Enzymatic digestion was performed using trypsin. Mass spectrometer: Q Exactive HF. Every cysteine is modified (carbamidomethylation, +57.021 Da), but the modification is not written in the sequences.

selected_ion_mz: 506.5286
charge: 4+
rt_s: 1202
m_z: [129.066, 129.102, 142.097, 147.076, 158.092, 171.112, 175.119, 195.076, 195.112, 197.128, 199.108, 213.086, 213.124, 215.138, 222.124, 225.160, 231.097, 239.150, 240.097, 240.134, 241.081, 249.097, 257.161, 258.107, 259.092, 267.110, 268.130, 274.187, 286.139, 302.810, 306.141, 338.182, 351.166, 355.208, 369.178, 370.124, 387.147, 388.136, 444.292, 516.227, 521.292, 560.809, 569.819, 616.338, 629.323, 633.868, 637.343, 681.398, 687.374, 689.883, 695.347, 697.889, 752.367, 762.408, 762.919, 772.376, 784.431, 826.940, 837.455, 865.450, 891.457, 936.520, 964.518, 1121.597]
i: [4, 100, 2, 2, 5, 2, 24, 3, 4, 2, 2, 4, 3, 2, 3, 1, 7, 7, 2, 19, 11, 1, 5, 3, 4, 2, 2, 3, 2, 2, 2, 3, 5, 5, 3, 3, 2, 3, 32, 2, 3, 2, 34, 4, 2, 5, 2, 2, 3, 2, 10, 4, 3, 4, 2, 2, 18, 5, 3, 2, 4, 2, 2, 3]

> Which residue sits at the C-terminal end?
Arginine (R)

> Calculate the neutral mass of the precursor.
It comes to 2022.085 Da, via (m/z − 1.00728) × 4.

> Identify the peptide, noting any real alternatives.
1. IKEEEQKPTRPAGDGIVR (confidence 99%)

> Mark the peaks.
175.119 y1; 274.187 y2; 444.292 y4; 616.338 y6; 687.374 y7; 784.431 y8; 521.292 y10 2+; 569.819 y11 2+; 633.868 y12 2+; 697.889 y13 2+; 762.408 y14 2+; 826.940 y15 2+; 891.457 y16 2+; 637.343 y17 3+; 158.092 y1-NH3; 257.161 y2-NH3; 1121.597 y11-NH3; 560.809 y11-H2O 2+; 225.160 b2-NH3; 964.518 b8-H2O; 129.066 int. AG; 171.112 int. GI; 199.108 int. PT; 231.097 int. EE-CO; 240.097 int. EQ-H2O; 241.081 int. EE-H2O; 258.107 int. EQ; 259.092 int. EE; 286.139 int. DGI; 355.208 int. PTR; 370.124 int. EEE-H2O; 388.136 int. EEE; 516.227 int. KEEE